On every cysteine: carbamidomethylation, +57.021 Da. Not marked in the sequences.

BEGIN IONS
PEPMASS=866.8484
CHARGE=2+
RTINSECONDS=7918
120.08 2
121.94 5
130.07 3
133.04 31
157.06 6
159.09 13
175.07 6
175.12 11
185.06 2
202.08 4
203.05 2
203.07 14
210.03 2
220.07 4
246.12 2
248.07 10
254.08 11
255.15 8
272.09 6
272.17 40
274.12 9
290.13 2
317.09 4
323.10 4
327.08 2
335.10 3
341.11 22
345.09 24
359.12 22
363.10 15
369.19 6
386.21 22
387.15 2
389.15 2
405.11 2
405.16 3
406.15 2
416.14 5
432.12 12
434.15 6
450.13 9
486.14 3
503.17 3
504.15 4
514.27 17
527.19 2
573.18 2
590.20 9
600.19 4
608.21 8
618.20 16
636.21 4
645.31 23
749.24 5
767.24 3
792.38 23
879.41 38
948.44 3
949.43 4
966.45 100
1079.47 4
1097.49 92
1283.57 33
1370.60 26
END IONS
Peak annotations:
| m/z | ion |
|---|---|
| 175.12 | y1 +R |
| 272.17 | y2 +P |
| 386.21 | y3 +N |
| 514.27 | y4 +Q |
| 645.31 | y5 +M |
| 792.38 | y6 +F |
| 879.41 | y7 +S |
| 966.45 | y8 +S |
| 1097.49 | y9 +M |
| 1283.57 | y10 +W |
| 1370.60 | y11 +S |
| 203.07 | b2 +DS |
| 363.10 | b3 +C |
| 450.13 | b4 +S |
| 636.21 | b5 +W |
| 767.24 | b6 +M |
| 255.15 | y2-NH3 |
| 369.19 | y3-NH3 |
| 948.44 | y8-H2O |
| 949.43 | y8-NH3 |
| 1079.47 | y9-H2O |
| 185.06 | b2-H2O |
| 345.09 | b3-H2O |
| 432.12 | b4-H2O |
| 618.20 | b5-H2O |
| 749.24 | b6-H2O |
| 175.07 | a2 |
| 335.10 | a3 |
| 608.21 | a5 |
| 220.07 | internal SC-CO |
| 246.12 | internal SW-CO |
| 248.07 | internal SC |
| 274.12 | internal SW |
| 387.15 | internal SWM-H2O |
| 405.16 | internal SWM |
| 416.14 | internal CSW-H2O |
| 434.15 | internal CSW |
| 120.08 | immonium F |
| 133.04 | immonium C(cam) |
| 159.09 | immonium W |
Sequence: DSCSWMSSFMQNPR
Reliability: secure
Modifications: only the fixed ones | Monoisotopic mass: 1731.6803 Da | Precursor error: +1.1 ppm | Share of listed intensity explained: 84% | Backbone bonds with an ion: 12 of 13 | Source protein: Uncharacterized protein (LtaPh_0200400, A0A640K8F8) | Residues: 472-485 | Taxon: Leishmania tarentolae | Observed mass: 1731.682 Da | Order not fixed by the main ion series: D1-S2

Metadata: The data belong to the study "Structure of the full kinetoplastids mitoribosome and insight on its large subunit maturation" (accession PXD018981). Organisms in this study: Leishmania tarentolae and Trypanosoma cruzi cruzi. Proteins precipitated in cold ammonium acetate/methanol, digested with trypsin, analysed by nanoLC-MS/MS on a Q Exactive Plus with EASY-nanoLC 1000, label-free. The proteins underwent trypsin digestion. The fragmentation method was HCD.